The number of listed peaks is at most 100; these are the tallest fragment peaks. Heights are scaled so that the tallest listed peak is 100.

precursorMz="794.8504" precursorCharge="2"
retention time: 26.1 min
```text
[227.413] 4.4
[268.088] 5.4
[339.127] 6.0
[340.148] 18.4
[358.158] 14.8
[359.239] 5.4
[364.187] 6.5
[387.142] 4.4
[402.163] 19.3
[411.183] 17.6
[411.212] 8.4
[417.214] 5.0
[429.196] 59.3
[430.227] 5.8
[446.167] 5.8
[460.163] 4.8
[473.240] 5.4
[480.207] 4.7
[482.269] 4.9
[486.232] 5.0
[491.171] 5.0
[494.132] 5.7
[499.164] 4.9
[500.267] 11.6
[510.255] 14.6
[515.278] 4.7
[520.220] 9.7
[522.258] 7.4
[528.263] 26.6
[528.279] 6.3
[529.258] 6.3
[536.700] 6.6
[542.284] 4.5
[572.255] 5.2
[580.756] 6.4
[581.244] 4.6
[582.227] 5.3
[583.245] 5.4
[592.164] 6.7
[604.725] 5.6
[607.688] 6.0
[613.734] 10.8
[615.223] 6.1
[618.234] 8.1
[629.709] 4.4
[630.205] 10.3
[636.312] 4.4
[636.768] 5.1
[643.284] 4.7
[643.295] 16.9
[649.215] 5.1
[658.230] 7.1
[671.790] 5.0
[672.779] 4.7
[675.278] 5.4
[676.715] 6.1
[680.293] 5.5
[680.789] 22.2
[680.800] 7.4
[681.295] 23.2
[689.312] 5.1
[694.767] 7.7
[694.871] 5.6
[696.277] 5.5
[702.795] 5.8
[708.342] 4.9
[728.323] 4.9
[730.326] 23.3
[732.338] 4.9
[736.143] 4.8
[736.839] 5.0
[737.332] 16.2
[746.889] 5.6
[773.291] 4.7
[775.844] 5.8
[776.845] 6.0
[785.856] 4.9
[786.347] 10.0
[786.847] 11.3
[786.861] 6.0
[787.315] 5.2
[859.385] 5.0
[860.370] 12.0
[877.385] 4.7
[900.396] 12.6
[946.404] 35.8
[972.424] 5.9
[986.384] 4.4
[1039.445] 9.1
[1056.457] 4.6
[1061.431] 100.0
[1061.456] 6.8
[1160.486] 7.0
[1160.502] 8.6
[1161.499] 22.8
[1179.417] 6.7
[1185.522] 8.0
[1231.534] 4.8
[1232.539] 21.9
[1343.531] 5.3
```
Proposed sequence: EVEAVDSEY(+79.97)QLAR (99%)
Molecular formula: C64H102N17O28P
Intensity explained: 45%
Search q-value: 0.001
Protein: Nardilysin (NRDC, O43847)
Position in protein: 307-319
Precursor neutral mass: 1587.686 Da
Order not shown by the fragments: E1-V2, Y9-Q10, A12-R13
Ion assignments: b3-H2O (340.148); b3 (358.158); y3 (359.239); b4-H2O (411.183); b4 (429.196); b5-H2O (510.255); b5 (528.263); y9^2 (580.756); b6 (643.295); y11-H2O^2 (671.790); y11^2 (680.789); y11^2 iso1 (681.295); b7 (730.326); p-H2O^2 (785.856); p-NH3^2 (786.347); p-NH3^2 iso1 (786.847); b8 (859.385); y7 (946.404); y8 (1061.431); y9 (1160.502); y10 (1231.534); b11 (1343.531)

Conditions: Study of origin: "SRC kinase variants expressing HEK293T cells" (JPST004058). Material from Homo sapiens was analysed. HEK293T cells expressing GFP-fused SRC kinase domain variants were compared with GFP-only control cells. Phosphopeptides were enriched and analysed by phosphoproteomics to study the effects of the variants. Conditions of this sample: strain: HEK293T; material: cell lysate; extract: TiO2 phosphopeptide enrichment. Peptides were produced with trypsin as the protease.